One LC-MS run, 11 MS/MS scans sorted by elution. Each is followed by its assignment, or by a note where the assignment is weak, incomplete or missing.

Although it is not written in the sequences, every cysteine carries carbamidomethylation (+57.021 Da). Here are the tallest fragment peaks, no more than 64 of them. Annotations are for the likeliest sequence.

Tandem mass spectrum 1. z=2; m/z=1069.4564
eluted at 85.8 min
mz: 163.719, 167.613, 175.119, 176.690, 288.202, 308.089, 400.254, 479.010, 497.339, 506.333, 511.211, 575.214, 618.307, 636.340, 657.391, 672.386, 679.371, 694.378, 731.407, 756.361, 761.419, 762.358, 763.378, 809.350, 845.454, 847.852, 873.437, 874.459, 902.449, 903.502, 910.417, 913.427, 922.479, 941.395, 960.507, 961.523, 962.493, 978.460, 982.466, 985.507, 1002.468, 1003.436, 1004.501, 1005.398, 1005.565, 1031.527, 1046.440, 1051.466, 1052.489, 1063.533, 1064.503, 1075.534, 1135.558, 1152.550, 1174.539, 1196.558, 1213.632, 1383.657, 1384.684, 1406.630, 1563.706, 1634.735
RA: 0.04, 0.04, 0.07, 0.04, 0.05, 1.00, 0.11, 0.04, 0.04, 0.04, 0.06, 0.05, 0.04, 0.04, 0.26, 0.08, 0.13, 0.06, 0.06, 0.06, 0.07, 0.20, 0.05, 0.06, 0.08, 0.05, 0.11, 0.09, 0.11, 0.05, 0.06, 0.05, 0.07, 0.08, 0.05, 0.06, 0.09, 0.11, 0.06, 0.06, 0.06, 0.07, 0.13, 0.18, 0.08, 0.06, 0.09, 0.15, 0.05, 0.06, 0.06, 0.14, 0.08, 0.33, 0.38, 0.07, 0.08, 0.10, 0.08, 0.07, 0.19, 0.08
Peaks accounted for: 175.119 is y1 +R | 763.378 is y7 | 978.460 is y9 +SQ | 1563.706 is y15 | 1634.735 is y16 +A | 575.214 is b6 | 1003.436 is y20-NH3^2
Suggested sequence: DGPSM(ox)APSQTGDSQGSSTQQR, probability 90%
Elemental formula: C81H132N28O38S
Share of listed intensity explained: 10%
Protein: Ubiquitin-associated protein 2a isoform X1 (ubap2a, A0A8M6Z3P0)
Residues: 478-498
Residues the ladder does not order: D1-M5, P7-D12, S13-Q14, G15-Q20

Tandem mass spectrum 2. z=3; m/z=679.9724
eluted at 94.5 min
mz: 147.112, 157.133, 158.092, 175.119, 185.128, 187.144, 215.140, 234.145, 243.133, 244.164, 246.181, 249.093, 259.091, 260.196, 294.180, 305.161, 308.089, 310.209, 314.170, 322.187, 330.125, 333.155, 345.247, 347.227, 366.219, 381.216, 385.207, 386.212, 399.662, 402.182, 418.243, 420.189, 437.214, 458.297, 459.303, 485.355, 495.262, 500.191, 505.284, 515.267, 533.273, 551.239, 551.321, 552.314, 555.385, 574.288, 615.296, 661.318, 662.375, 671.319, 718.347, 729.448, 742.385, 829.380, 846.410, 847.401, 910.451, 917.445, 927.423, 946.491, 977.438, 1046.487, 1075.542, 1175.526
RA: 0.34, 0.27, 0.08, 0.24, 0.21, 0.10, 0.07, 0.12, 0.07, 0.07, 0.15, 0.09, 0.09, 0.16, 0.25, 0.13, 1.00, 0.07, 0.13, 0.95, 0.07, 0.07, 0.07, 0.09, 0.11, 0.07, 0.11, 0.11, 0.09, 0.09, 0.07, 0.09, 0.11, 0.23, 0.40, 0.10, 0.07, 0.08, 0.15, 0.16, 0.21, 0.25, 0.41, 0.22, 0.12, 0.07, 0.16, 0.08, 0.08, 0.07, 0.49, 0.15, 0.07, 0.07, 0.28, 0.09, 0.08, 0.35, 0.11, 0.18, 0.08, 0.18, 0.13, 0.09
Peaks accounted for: 147.112 is y1 +K | 246.181 is y2 +V | 345.247 is y3 +V | 555.385 is y5 +PI | 729.448 is y7 +SS | 946.491 is y9 +GC | 1075.542 is y10 +E | 500.191 is b4 | 399.662 is b7-H2O^2
Suggested sequence: SM(ox)HQSQTM(ox)EGCSSPIVVK, probability 90%
Elemental formula: C81H136N24O31S3
Share of listed intensity explained: 12%
Protein: CUGBP Elav-like family member 1 (celf1, Q9IBD0)
Residues: 167-184
Residues the ladder does not order: S1-Q4, S5-M8, G10-C11, P14-I15

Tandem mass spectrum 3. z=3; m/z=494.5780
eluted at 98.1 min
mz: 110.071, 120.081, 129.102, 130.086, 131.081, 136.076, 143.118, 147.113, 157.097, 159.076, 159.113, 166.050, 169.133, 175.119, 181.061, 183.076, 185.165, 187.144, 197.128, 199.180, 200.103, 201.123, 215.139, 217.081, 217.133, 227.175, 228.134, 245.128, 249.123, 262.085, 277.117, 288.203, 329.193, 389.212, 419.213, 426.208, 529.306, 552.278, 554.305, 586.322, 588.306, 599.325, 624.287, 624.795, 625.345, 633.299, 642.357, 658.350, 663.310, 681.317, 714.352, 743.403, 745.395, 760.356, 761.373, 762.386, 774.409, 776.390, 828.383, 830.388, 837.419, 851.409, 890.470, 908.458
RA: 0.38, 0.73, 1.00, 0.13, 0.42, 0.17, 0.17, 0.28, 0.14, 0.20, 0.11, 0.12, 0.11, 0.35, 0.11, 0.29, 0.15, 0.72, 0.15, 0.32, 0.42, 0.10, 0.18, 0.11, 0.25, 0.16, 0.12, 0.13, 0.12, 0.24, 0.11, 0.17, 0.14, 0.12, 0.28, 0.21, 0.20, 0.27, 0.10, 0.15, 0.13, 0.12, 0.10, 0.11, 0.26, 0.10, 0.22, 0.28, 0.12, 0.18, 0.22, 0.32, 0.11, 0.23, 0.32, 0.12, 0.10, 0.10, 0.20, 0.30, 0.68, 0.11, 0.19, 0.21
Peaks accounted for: 175.119 is y1 +R | 288.203 is y2 +I | 554.305 is y4 +HE | 625.345 is y5 +A | 837.419 is y7 +PD | 419.213 is y7^2 | 908.458 is y8 +A | 200.103 is b2 +AQ | 633.299 is y11-NH3^2 | 183.076 is b2-NH3 | 663.310 is internal-PDAHEI | 110.071 is H immonium
Suggested sequence: AQINM(ox)APDAHEIR, probability 99%
Elemental formula: C61H100N20O21S
Share of listed intensity explained: 23%
Protein: Nebulin isoform X1 (neb, A0AC58GGB3)
Residues: 5246-5258
Residues the ladder does not order: A1-Q2, I3-M5, P7-D8, H10-E11

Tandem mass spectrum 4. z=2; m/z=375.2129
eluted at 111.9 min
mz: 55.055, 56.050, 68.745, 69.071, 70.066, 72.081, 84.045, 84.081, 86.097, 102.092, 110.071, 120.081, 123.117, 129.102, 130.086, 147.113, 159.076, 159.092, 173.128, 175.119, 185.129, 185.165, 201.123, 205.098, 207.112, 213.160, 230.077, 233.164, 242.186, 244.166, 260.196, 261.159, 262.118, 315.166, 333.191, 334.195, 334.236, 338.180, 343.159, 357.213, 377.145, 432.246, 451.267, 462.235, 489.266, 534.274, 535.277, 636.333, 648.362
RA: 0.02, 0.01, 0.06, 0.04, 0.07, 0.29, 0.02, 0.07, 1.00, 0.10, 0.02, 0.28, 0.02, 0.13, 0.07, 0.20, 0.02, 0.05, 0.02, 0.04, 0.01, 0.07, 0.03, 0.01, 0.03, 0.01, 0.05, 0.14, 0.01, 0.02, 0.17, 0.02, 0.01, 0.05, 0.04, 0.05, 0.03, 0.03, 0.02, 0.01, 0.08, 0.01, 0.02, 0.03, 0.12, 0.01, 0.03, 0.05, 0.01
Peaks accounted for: 147.113 is y1 +K | 260.196 is y2 +I | 432.246 is y4 +GD | 489.266 is y5 +G | 636.333 is y6 +F | 261.159 is b2 +IF | 129.102 is y1-H2O | 130.086 is y1-NH3 | 242.186 is y2-H2O | 357.213 is y3-H2O | 233.164 is a2 | 205.098 is internal-FG | 230.077 is internal-GGD | 262.118 is internal-FGG | 343.159 is internal-GGDI | 377.145 is internal-FGGD | 84.081 is K-NH3 immonium | 86.097 is L/I immonium | 120.081 is F immonium
Suggested sequence: IFGGDIK, probability 99%
Elemental formula: C35H56N8O10
Share of listed intensity explained: 66%
Protein: Protein disulfide-isomerase (p4hb, A0A0R4IPV5)
Residues: 246-252
Residues the ladder does not order: G4-D5

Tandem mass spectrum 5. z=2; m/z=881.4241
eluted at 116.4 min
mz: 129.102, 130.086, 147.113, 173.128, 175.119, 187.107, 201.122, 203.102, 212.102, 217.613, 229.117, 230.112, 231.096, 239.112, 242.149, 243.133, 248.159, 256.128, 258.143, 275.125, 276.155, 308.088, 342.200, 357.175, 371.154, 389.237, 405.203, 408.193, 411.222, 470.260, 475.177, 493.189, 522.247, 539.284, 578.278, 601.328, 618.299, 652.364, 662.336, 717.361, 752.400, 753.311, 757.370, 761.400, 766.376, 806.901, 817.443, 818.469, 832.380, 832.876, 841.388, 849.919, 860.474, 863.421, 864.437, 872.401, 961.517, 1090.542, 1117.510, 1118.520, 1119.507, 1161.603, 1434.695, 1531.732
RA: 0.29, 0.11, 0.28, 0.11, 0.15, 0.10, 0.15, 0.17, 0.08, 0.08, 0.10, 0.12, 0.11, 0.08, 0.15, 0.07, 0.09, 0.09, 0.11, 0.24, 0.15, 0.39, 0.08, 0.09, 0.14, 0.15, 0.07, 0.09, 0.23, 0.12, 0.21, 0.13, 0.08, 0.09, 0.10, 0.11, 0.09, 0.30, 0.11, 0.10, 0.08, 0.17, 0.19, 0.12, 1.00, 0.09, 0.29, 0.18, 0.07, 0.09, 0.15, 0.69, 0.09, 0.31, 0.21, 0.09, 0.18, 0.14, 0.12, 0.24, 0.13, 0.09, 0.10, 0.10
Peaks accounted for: 147.113 is y1 +K | 276.155 is y2 +E | 405.203 is y3 +E | 662.336 is y5 +KE | 761.400 is y6 +V | 860.474 is y7 +V | 961.517 is y8 +T | 1161.603 is y10 +AE | 1434.695 is y13 +GTD | 1531.732 is y14 +P | 766.376 is y14^2 | 231.096 is b2 +TE | 129.102 is y1-H2O | 130.086 is y1-NH3 | 258.143 is y2-H2O | 757.370 is y14-H2O^2 | 203.102 is a2 | 256.128 is internal-PGT | 371.154 is internal-PGTD
Suggested sequence: TEPGTDAETVVKEEEK, probability 99%
Elemental formula: C73H120N18O32
Share of listed intensity explained: 33%
Protein: E3 ubiquitin protein ligase (rnf20, F1R926)
Residues: 578-593
Residues the ladder does not order: T1-E2, G4-D6, A7-E8, K12-E13

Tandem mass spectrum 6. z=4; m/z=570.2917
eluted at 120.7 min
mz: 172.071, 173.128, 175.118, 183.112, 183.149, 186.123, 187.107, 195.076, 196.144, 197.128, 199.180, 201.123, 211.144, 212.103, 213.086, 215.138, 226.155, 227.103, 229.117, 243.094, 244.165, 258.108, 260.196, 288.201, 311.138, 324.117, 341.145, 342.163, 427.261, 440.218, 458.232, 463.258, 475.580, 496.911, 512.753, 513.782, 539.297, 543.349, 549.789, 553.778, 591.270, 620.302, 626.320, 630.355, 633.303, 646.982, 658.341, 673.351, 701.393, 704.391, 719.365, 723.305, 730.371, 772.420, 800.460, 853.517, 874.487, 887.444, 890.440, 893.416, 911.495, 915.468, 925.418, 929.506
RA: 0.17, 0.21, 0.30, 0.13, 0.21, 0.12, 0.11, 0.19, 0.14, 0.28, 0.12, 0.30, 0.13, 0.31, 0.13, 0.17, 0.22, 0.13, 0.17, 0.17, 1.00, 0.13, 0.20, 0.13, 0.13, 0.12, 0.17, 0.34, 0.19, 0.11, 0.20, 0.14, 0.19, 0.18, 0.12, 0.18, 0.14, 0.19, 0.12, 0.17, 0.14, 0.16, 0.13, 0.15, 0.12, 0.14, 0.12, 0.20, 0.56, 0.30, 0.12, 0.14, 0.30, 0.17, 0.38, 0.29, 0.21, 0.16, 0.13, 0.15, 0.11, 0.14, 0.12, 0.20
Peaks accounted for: 244.165 is y2 +PK | 187.107 is y3^2 +E | 673.351 is y6 +TAQ | 772.420 is y7 +V | 887.444 is y8 +D | 512.753 is y9^2 +H | 226.155 is y2-H2O
Suggested sequence: QLVARPDVVEM(ox)HDVTAQEPK, probability 90%
Elemental formula: C97H160N28O33S
Share of listed intensity explained: 16%
Protein: Splicing factor 3B subunit 2 (sf3b2, A7YT51)
Residues: 392-411
Residues the ladder does not order: Q1-M11, T15-Q17, P19-K20
Likely also present: NPEVAENVLR [z=2] - 175.118 is y1 | 212.103 is b2 | 288.201 is y2 | 341.145 is b3 | 630.355 is y5 | 701.393 is y6 | 800.460 is y7 | 929.506 is y8

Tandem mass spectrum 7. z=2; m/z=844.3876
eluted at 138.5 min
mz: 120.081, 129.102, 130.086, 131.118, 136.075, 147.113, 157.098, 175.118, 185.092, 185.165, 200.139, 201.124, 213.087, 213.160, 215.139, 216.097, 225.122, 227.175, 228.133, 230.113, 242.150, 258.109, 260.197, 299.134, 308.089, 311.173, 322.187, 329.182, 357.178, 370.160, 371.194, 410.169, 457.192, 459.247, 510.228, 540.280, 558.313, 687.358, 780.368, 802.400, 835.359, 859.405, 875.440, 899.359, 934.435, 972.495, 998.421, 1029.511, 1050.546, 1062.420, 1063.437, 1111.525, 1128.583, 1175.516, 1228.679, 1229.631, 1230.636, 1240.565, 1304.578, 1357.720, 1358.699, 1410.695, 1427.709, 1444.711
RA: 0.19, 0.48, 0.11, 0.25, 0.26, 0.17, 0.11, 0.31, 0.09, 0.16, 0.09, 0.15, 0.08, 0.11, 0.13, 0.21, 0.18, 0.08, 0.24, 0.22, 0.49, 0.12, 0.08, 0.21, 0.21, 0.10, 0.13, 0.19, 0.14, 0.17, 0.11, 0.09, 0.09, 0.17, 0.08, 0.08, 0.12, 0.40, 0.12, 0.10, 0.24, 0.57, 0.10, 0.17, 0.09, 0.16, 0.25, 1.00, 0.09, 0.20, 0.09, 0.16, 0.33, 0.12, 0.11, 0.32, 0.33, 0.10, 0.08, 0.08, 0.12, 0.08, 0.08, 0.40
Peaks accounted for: 147.113 is y1 +K | 510.228 is y4 +SM(ox)E | 899.359 is y7 +NQM(ox) | 1062.420 is y8 +Y | 1175.516 is y9 +L | 157.098 is b2 +GV | 130.086 is y1-NH3 | 835.359 is y7-CH4SO | 998.421 is y8-CH4SO | 129.102 is a2 | 136.075 is Y immonium
Suggested sequence: GVVQELYNQM(ox)SM(ox)EK, probability 90%
Elemental formula: C70H114N18O26S2
Share of listed intensity explained: 18%
Protein: Apolipoprotein B-100 (apoba, A0A8N7T7N7)
Residues: 4338-4351
Residues the ladder does not order: G1-V2, V3-E5, N8-M10, S11-E13
Likely also present: IQSQTVGLGDEVHFR [z=2] - 175.118 is y1 | 242.150 is b2 | 322.187 is y2 | 329.182 is b3 | 459.247 is y3 | 558.313 is y4 | 687.358 is y5 | 859.405 is y7 | 972.495 is y8 | 1029.511 is y9 | 1128.583 is y10 | 1229.631 is y11 | 1444.711 is y13

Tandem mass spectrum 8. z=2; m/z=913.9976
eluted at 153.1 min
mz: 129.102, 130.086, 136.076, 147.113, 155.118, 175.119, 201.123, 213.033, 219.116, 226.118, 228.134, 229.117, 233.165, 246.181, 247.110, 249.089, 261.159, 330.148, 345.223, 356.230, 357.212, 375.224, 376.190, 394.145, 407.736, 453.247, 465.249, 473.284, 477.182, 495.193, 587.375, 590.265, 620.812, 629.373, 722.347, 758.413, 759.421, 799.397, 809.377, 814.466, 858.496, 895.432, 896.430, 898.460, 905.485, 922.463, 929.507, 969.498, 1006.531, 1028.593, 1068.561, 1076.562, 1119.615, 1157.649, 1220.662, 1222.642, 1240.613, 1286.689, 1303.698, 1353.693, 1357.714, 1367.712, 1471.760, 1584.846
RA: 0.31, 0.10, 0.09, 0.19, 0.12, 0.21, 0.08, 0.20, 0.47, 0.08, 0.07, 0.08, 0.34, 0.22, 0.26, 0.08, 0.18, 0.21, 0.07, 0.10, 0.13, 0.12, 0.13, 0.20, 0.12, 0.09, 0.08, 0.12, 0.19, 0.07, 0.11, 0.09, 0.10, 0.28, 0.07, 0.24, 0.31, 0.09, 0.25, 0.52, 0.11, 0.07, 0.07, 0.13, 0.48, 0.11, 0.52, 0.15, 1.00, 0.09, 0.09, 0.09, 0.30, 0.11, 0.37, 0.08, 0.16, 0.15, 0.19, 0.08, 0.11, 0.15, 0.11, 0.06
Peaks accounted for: 147.113 is y1 +K | 246.181 is y2 +V | 375.224 is y3 +E | 587.375 is y5 +LV | 759.421 is y7 +GD | 858.496 is y8 +V | 1028.593 is y10 +VA | 1157.649 is y11 +E | 1286.689 is y12 +E | 1357.714 is y13 +A | 1471.760 is y14 +N | 1584.846 is y15 +I | 356.230 is b3 +KNI | 799.397 is b7 | 898.460 is b8 +V | 969.498 is b9 +A | 1068.561 is b10 +V | 1240.613 is b12 +GD | 620.812 is b12^2 | 1353.693 is b13 +L | 129.102 is y1-H2O | 130.086 is y1-NH3 | 357.212 is y3-H2O | 226.118 is b2-NH3 | 453.247 is b4-NH3 | 905.485 is prec-NH3^2 | 228.134 is internal-AVG
Suggested sequence: KNINAEEVAVGDLVEVK, probability 99%
Elemental formula: C79H135N21O28
Share of listed intensity explained: 33%
Protein: Sodium/potassium-transporting ATPase subunit alpha (atp1a1a.1, Q9DGL6)
Residues: 181-197
Residues the ladder does not order: K1-N2, G11-D12

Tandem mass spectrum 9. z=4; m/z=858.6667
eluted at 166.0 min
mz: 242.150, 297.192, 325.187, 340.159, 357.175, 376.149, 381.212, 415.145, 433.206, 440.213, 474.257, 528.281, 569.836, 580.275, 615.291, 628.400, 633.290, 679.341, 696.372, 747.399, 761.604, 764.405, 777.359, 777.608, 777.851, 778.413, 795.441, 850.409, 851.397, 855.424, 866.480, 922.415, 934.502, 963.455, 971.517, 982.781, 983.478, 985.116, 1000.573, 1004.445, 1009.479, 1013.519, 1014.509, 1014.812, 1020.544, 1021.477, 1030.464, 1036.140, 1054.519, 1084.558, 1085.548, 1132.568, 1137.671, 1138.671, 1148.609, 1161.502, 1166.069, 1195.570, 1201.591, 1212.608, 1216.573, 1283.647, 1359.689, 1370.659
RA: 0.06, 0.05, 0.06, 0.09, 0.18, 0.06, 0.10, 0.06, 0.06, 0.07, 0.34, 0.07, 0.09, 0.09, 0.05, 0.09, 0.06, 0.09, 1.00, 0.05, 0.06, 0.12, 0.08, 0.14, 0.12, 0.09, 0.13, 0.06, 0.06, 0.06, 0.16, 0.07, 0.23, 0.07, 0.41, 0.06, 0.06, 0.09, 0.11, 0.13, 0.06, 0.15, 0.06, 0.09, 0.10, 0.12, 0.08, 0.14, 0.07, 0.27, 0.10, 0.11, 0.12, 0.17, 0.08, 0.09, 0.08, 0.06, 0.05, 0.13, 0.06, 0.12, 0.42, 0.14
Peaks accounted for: 1161.502 is y10 | 1036.140 is y28^3 | 777.359 is y28^4 | 777.608 is y28^4 isotope | 777.851 is y28^4 2nd isotope
Suggested sequence: LVIPGGIDSSVHLHQTFM(ox)NAHTQDDFYSGTK, probability 60%

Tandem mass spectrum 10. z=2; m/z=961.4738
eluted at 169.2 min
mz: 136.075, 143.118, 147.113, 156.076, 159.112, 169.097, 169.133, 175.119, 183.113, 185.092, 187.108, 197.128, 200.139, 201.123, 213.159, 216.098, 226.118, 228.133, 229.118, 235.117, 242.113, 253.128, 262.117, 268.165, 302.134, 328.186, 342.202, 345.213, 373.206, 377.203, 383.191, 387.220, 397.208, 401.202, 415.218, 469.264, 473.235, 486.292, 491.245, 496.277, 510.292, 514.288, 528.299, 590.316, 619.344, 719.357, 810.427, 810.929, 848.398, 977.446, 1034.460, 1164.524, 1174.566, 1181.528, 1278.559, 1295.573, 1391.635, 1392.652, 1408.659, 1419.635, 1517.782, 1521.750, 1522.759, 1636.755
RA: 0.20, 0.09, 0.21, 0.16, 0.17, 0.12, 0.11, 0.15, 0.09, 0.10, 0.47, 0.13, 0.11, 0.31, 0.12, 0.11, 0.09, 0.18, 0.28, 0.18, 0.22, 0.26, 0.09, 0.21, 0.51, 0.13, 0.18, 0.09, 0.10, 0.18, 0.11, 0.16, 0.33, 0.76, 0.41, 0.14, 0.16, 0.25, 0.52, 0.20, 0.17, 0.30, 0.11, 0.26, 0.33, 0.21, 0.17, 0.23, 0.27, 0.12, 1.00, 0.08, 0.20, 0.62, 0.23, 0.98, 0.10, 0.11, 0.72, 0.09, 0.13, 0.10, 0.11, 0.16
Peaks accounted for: 147.113 is y1 +K | 377.203 is y3 +TE | 491.245 is y4 +N | 590.316 is y5 +V | 719.357 is y6 +E | 848.398 is y7 +E | 977.446 is y8 +E | 1034.460 is y9 +G | 1181.528 is y10 +F | 1295.573 is y11 +N | 1408.659 is y12 +I | 1521.750 is y13 +I | 1636.755 is y14 +D | 187.108 is b2 +VS | 401.202 is b4 +VD | 514.288 is b5 +I | 473.235 is y4-H2O | 1278.559 is y11-NH3 | 1391.635 is y12-NH3 | 169.097 is b2-H2O | 268.165 is b3-H2O | 383.191 is b4-H2O | 496.277 is b5-H2O | 159.112 is a2 | 373.206 is a4 | 486.292 is a5 | 200.139 is internal-IN-CO | 201.123 is internal-DI-CO | 216.098 is internal-NT | 228.133 is internal-IN | 229.118 is internal-DI | 262.117 is internal-NF | 302.134 is internal-SVD | 328.186 is internal-VDI | 342.202 is internal-DII | 415.218 is internal-SVDI | 1522.759 is y13 isotope
Suggested sequence: VSVDIINFGEEEVNTEK, probability 99%
Elemental formula: C83H132N20O32
Share of listed intensity explained: 72%
Protein: 26S proteasome non-ATPase regulatory subunit 4 (psmd4b, Q561Y1)
Residues: 136-152
Residues the ladder does not order: V1-S2, T15-E16

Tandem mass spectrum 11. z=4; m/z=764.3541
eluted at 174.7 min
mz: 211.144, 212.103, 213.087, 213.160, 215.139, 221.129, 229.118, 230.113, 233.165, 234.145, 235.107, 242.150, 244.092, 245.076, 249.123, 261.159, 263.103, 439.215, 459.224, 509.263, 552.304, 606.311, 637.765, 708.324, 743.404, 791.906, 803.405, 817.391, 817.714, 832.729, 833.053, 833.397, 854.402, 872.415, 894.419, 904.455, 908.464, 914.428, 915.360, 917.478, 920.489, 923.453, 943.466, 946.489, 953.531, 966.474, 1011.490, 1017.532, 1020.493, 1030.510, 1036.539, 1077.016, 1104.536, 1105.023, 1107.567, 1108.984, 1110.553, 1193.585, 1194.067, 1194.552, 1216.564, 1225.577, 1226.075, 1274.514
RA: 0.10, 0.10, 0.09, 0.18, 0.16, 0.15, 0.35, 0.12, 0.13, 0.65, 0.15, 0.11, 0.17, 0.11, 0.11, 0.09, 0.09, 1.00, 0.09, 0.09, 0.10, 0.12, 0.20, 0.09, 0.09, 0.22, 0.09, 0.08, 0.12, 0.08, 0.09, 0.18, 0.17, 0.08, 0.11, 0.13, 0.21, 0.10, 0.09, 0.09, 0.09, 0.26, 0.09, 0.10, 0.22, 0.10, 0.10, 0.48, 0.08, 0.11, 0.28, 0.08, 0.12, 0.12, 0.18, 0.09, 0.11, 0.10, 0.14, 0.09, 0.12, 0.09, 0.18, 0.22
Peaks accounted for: 234.145 is y2 +SK | 221.129 is y6^3 | 923.453 is y8 +FD | 1036.539 is y9 +L | 908.464 is y15^2 | 1030.510 is y17^2 +ED | 1225.577 is y20^2 +DQM(ox) | 817.391 is y20^3 | 229.118 is b2 +LD | 1216.564 is y20-H2O^2 | 459.224 is b4-H2O | 1226.075 is y20^2 isotope
Suggested sequence: LDFTQDQM(ox)EDYREAFLLFDRVGDSK, probability 90%
Elemental formula: C134H200N34O46S
Share of listed intensity explained: 26%
Protein: Myosin, light chain 1, alkali; skeletal, fast (myl1, Q6P0G6)
Residues: 41-65
Residues the ladder does not order: L1-D2, F3-Q5, D6-M8, E9-D10, Y11-L16, F18-D19, R20-D23, S24-K25

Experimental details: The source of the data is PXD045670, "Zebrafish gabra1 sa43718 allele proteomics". Species of origin: Danio rerio. Sample details: material: whole brain homogenate. Protein cleavage by trypsin. The measurements were made on Q Exactive.